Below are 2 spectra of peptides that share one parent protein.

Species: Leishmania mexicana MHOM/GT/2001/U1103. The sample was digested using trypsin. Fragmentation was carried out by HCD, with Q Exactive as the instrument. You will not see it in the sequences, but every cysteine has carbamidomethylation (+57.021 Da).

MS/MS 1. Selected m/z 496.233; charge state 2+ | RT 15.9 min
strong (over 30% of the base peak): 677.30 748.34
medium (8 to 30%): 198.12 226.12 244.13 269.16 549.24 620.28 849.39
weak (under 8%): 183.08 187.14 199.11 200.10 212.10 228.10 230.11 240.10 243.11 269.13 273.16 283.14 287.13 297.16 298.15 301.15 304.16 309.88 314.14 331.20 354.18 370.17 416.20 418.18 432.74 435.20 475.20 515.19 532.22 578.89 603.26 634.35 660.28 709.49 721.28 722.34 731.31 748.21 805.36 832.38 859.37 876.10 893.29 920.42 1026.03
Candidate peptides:
1. AATAGANMER - high, 99%
Interpreted peaks: 200.10 is internal-AGA; 212.10 is internal-TAG-H2O; 226.12 is b3-H2O; 230.11 is internal-TAG; 243.11 is internal-GAN; 244.13 is b3; 287.13 is y2-NH3; 297.16 is b4-H2O; 301.15 is internal-ATAG; 304.16 is y2; 314.14 is internal-AGAN; 354.18 is b5-H2O; 416.20 is y8-H2O++; 418.18 is y3-NH3; 435.20 is y3; 532.22 is y4-NH3; 549.24 is y4; 603.26 is y5-NH3; 620.28 is y5; 660.28 is y6-NH3; 677.30 is y6; 731.31 is y7-NH3; 748.34 is y7; 849.39 is y8; 920.42 is y9

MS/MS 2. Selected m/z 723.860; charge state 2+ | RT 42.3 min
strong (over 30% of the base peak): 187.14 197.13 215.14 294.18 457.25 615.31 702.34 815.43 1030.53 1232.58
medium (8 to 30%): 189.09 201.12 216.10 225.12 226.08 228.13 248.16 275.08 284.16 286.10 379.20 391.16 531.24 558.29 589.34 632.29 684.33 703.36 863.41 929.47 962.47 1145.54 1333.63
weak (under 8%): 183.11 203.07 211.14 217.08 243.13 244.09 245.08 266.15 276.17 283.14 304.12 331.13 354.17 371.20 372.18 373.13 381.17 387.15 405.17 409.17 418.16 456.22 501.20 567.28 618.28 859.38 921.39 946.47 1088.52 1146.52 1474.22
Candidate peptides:
1. ITSDTNLSGTYFK - high, 99%
Interpreted peaks: 183.11 is internal-LS-H2O; 187.14 is a2; 189.09 is internal-TS; 197.13 is b2-H2O; 201.12 is internal-LS; 203.07 is internal-SD; 215.14 is b2; 216.10 is internal-TN; 217.08 is internal-DT; 228.13 is internal-NL; 276.17 is y2-H2O; 284.16 is b3-H2O; 294.18 is y2; 331.13 is internal-DTN; 405.17 is internal-TSDT; 409.17 is internal-SGTY; 418.16 is internal-SDTN; 457.25 is y3; 558.29 is y4; 615.31 is y5; 632.29 is b6; 684.33 is y6-H2O; 702.34 is y6; 815.43 is y7; 929.47 is y8; 1030.53 is y9; 1145.54 is y10; 1232.58 is y11; 1333.63 is y12

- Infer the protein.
  Uncharacterized protein (LMXM_24_0160, E9AWK5).

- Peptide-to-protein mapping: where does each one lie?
  AATAGANMER (65-74), ITSDTNLSGTYFK (93-105).

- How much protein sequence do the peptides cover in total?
  23 of 289 amino acid residues (8%).